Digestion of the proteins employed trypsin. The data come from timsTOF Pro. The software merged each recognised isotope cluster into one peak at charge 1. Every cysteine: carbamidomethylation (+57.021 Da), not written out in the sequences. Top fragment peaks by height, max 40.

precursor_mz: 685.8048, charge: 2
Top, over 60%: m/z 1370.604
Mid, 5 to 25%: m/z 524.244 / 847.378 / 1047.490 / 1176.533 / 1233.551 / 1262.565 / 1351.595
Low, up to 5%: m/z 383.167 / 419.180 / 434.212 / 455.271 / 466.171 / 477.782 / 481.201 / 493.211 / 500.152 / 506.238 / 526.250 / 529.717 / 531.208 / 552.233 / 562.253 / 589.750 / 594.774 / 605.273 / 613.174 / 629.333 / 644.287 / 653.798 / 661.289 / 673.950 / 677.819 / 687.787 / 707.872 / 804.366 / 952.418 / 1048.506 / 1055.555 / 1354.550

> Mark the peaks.
ion	m/z
y3	419.180
y5	661.289
y6	847.378
y8	1047.490
y9	1176.533
y10	1233.551
b5	524.244
b8	952.418
b5-H2O	506.238
b10-H2O 2+	589.750
parent	1370.604

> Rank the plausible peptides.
{"HGESLWNQEN[Deamidated]R": "very likely, 90%"}

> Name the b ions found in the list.
b5 and b8.

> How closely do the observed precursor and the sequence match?
Error in ppm: -4.4 (calculated m/z 685.8078).